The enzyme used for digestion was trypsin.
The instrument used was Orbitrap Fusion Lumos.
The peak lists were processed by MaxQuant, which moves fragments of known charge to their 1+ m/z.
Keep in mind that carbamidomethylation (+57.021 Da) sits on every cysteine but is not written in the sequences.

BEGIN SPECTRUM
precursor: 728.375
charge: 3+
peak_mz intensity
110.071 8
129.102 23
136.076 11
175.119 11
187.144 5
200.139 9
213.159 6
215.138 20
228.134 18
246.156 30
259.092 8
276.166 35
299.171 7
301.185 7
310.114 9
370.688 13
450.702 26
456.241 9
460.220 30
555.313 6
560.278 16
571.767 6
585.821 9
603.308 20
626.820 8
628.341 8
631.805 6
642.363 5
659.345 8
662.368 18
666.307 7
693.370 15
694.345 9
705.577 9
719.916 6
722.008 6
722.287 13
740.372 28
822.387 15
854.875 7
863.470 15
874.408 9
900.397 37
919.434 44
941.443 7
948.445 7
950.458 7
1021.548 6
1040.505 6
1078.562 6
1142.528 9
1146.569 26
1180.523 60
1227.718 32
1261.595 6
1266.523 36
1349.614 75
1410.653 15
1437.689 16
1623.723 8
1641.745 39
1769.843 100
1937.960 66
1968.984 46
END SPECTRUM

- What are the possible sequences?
  LTAKKQELEEICHDLEAR, 99%

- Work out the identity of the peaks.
  175.119 y1, 246.156 y2, 603.308 y5, 740.372 y6, 370.688 y6^2, 900.397 y7, 450.702 y7^2, 1142.528 y9, 571.767 y9^2, 1641.745 y13, 1769.843 y14, 1968.984 y16, 215.138 b2, 585.821 b10^2, 642.363 b11^2, 1937.960 b16, 187.144 a2, 200.139 internal-AK, 259.092 internal-EE, 301.185 internal-TAK, 110.071 H immonium

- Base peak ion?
  m/z: 1769.843 | Ion: y14 | Description: the last 14 residues (KQELEEICHDLEAR), charge 1+

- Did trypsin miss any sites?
  Missed cleavage count: 2; located after K4 and K5.

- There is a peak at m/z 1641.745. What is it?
  The annotation at m/z 1641.745 is y13, which stands for the last 13 residues (QELEEICHDLEAR), charge 1+.

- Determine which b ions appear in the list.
  b2, b10, b11 and b16.